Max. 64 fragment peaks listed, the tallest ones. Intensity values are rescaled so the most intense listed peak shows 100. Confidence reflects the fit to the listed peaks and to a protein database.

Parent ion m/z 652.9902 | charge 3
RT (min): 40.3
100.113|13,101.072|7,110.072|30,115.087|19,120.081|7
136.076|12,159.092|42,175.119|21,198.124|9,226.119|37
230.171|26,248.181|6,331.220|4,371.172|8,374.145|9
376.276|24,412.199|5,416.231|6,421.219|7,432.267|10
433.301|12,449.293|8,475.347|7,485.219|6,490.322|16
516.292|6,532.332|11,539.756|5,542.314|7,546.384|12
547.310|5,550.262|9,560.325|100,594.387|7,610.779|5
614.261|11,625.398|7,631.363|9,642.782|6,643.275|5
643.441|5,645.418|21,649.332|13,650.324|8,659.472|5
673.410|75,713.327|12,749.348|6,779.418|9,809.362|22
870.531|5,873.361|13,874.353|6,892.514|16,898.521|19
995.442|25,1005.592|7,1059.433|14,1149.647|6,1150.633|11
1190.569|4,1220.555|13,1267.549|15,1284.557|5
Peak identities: 175.119 is y1 | 485.219 is y3 | 614.261 is y4 | 713.327 is y5 | 873.361 is y6 | 1059.433 is y7 | 1284.557 is y9 | 642.782 is y9^2 | 331.220 is b1 | 432.267 is b2 | 560.325 is b3 | 673.410 is b4 | 898.521 is b6 | 421.219 is y3-CH4SO | 550.262 is y4-CH4SO | 649.332 is y5-CH4SO | 809.362 is y6-CH4SO | 995.442 is y7-CH4SO | 1220.555 is y9-CH4SO | 610.779 is y9-CH4SO^2 | 542.314 is b3-H2O | 532.332 is a3 | 645.418 is a4 | 870.531 is a6 | 198.124 is int(PQ-CO) | 226.119 is int(PQ) | 412.199 is int(PQW) | 101.072 is Q immonium | 136.076 is Y immonium | 159.092 is W immonium | 230.171 is cleaved tag
Best candidate: (+229.16)-TTQIPQWC(+57.02)VEYM(+15.99)R
Conf.: almost certain, 99%
Mods: a TMT 6/10/11-plex tag on the N-terminus, carbamidomethylation on C8 and oxidation on M12
Calculated monoisotopic mass: 1955.9436 Da
Precursor mass error: +2.6 ppm
Share of listed intensity explained: 64%
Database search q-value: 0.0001
Precursor neutral mass: 1955.949 Da

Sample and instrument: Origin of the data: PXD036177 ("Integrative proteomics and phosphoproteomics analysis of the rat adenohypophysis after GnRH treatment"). The material is from Rattus norvegicus. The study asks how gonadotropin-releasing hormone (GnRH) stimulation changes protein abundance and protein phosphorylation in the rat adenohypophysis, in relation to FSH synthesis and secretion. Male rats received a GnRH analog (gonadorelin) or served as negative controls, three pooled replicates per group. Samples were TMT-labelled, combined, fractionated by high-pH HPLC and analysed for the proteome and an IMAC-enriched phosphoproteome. Recorded for this sample: material: adenohypophysis; multiplexed conditions: negative control and GnRH (gonadorelin) treated. Digestion: trypsin. Instrument and fragmentation method: Q Exactive HF, HCD.